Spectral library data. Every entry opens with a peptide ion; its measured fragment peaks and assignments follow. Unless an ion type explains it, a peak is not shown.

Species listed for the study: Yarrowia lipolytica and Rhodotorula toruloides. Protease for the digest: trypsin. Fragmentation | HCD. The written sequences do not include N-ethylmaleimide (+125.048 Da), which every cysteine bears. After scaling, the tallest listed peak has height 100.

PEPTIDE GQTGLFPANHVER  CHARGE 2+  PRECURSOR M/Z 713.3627
110.070,4 immonium H
120.079,8 immonium F
169.059,6 b2-NH3
175.117,3 y1
186.086,11 b2
254.149,4 int. TGL-H2O
272.159,6 int. TGL
287.133,4 b3
304.159,4 y2
411.713,5 y7²⁺
419.227,5 int. TGLF
429.245,7 a5
439.227,3 b5-H2O
440.216,4 b5-NH3
457.239,7 b5
485.248,10 y8²⁺
540.287,4 y4
576.311,3 a6
586.298,5 b6-H2O
587.279,7 b6-NH3
604.312,5 b6
620.824,9 y11²⁺
654.327,4 y5
704.357,12 precursor-H2O²⁺
725.365,5 y6
805.401,3 y7-NH3
822.420,100 y7
969.486,49 y8
1082.570,9 y9
1139.592,17 y10
1240.646,17 y11
Probability correct: 0.99

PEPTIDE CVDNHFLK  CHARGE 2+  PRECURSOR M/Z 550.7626
110.070,22 immonium H
120.080,41 immonium F
129.101,51 y1-H2O
130.085,28 y1-NH3
147.112,70 y1
260.196,42 y2
300.137,30 a2
328.131,16 b2
347.633,8 b5²⁺
387.201,9 y6²⁺
407.264,46 y3
421.167,18 b6²⁺
443.158,15 b3
541.758,30 precursor-H2O²⁺
542.250,47 precursor-NH3²⁺
544.320,24 y4
658.367,28 y5
666.264,18 a5
694.260,45 b5
755.385,7 y6-H2O
756.367,9 y6-NH3
773.392,100 y6
813.332,13 a6
841.327,53 b6
954.410,59 b7
Probability correct: 0.99

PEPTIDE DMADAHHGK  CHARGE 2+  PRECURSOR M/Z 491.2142
110.071,6 immonium H
129.102,5 y1-H2O
147.112,3 y1
186.123,4 y2-H2O
204.133,12 y2
219.079,100 a2
247.074,45 b2
275.123,5 int. HH
318.111,10 b3
323.181,5 y3-H2O
332.662,6 y6²⁺
341.192,25 y3
359.174,4 y7-H2O²⁺
368.180,36 y7²⁺
433.139,5 b4
433.700,29 y8²⁺
478.252,14 y4
482.209,29 precursor-H2O²⁺
549.290,28 y5
641.233,7 b6
646.310,4 y6-H2O
647.291,4 y6-NH3
664.316,46 y6
717.342,10 y7-H2O
735.352,96 y7
778.288,7 b7
835.314,4 b8
Probability correct: 0.99

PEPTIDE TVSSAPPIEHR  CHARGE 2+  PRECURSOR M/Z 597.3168
110.071,6 immonium H
158.093,4 y1-NH3
169.098,4 int. AP
173.129,100 a2
175.119,16 y1
201.124,36 b2
288.156,9 b3
312.179,14 y2
357.178,6 b4-H2O
374.710,35 y6²⁺
428.217,10 b5-H2O
497.269,5 y9²⁺
651.360,15 y5
748.414,66 y6
819.444,7 y7
906.489,10 y8
976.501,5 y9-NH3
993.518,25 y9
Probability correct: 0.99